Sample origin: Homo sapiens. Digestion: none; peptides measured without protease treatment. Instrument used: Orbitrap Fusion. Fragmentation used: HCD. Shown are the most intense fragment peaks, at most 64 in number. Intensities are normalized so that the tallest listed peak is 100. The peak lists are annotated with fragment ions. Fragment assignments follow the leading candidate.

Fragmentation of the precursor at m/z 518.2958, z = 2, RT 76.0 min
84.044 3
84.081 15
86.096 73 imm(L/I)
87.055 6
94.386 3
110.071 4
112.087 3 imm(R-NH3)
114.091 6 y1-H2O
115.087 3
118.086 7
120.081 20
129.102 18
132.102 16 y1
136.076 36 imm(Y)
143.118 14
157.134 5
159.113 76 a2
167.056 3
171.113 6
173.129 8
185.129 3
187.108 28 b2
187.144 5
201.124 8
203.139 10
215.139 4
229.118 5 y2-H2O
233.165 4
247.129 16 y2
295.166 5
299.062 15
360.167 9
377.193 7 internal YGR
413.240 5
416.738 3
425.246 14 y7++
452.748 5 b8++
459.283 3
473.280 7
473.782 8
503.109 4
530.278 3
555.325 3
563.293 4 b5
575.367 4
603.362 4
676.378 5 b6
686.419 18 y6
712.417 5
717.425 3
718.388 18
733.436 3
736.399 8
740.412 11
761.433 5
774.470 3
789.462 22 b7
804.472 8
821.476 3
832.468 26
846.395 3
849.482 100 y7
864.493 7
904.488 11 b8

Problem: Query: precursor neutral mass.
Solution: Take the m/z, subtract 1.00728, multiply what remains by 2, and you get 1034.577 Da.

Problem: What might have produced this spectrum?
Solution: SVYGRLIDL
Match confidence: 0.99

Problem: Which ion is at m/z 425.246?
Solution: The peak at m/z 425.246 is y7++: the last 7 residues (YGRLIDL), charge 2+.

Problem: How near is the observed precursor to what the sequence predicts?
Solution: Calculated m/z: 518.2953; error: +1.0 ppm.

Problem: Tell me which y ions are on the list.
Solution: y1, y2, y6 and y7.